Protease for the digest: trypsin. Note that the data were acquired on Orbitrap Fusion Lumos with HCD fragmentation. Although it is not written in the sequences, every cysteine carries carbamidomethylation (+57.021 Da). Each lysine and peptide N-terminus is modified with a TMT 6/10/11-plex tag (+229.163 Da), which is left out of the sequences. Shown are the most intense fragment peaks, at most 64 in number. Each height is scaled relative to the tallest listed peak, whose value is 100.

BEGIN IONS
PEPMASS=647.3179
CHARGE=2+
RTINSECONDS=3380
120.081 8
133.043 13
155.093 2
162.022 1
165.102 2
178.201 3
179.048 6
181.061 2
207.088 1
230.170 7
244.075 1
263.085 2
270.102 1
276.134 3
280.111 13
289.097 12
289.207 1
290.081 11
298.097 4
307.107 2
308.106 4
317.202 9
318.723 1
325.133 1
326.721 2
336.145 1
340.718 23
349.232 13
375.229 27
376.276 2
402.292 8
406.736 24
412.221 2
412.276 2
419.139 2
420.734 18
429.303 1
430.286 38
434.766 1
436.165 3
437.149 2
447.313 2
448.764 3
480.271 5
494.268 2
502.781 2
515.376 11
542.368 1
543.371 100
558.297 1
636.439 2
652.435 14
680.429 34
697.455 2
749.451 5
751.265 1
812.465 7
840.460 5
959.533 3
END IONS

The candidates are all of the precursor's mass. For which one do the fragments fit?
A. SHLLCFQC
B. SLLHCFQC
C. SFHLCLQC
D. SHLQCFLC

It is B, SLLHCFQC. Matching b and y ions: 9 for A, 12 for B, 5 for C and 3 for D.

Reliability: very strong
Annotation: F immonium = 120.081, C(cam) immonium = 133.043, y1 = 179.048, cleaved tag = 230.170, int HC-CO = 270.102, int FQ = 276.134, int CF-CO = 280.111, y2-H2O = 289.097, a1 = 289.207, y2-NH3 = 290.081, int HC = 298.097, y2 = 307.107, int CF = 308.106, b1 = 317.202, b4^2 = 340.718, a2 = 402.292, b2-H2O = 412.276, b5^2 = 420.734, b2 = 430.286, y3-H2O = 436.165, y3-NH3 = 437.149, b6^2 = 494.268, a3 = 515.376, b3 = 543.371, b7^2 = 558.297, a4 = 652.435, b4 = 680.429, y5 = 751.265, a5 = 812.465, b5 = 840.460